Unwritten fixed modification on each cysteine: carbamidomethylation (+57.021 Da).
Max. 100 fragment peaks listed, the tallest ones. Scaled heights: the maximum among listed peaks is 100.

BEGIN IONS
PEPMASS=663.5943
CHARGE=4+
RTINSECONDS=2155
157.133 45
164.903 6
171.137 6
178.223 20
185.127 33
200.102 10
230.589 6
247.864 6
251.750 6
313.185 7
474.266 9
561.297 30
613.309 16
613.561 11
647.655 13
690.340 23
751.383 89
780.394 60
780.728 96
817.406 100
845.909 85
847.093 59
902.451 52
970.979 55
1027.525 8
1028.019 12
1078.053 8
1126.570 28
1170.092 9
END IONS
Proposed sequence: LAQSPTLHLGGSREQMALAESEVAR [0.99]
Modifications: none
Formula: C111H187N35O38S
Calculated monoisotopic mass: 2650.3497 Da
Share of listed intensity explained: 85%
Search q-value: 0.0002
Protein match: P49 protein (MSMEG_2377, A0QUY1)
Peak labels:
474.266	y4
561.297	y5
690.340	y6
817.406	y15++
845.909	y16++
902.451	y17++
970.979	y18++
647.655	y18+++
1027.525	y19++
1078.053	y20++
1126.570	y21++
751.383	y21+++
1170.092	y22++
780.394	y22+++
185.127	b2
313.185	b3
157.133	a2
200.102	int. AQ
780.728	y22+++ iso1
1028.019	y19++ iso1

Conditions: The specimen is from Mycolicibacterium smegmatis. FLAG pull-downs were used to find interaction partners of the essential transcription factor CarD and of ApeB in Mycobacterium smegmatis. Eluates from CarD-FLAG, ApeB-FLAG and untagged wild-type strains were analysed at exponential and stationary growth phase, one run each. Sample details: material: cells; genotype: wild type (untagged); time: stationary phase (24 h); medium: Middlebrook 7H9 with 0.2% glycerol and 0.05% Tween 80; extract: anti-FLAG immunoprecipitation eluate. Enzymatic digestion was performed using trypsin. For these measurements the instrument was Orbitrap Fusion Lumos and fragmentation was done by HCD.